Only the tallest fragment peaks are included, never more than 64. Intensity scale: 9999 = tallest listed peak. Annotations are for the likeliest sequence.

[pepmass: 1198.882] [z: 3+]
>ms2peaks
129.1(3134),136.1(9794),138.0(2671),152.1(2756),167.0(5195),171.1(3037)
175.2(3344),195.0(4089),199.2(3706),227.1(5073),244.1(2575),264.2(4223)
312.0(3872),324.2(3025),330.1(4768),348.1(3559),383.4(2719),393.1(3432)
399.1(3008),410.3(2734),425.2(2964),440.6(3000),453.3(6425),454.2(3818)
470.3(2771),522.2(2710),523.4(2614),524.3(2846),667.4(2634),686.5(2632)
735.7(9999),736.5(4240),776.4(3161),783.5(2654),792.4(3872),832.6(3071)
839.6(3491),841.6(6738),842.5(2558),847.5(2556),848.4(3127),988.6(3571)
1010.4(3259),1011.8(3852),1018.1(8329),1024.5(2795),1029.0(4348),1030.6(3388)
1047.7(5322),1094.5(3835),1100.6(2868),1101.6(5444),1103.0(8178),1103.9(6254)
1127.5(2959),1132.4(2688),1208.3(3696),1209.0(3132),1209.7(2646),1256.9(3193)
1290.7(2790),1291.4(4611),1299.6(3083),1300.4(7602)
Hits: unknown

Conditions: Organism(s): Mus musculus. Instrument | Orbitrap Fusion Lumos. The fragment scans are low resolution (about ±0.5 m/z).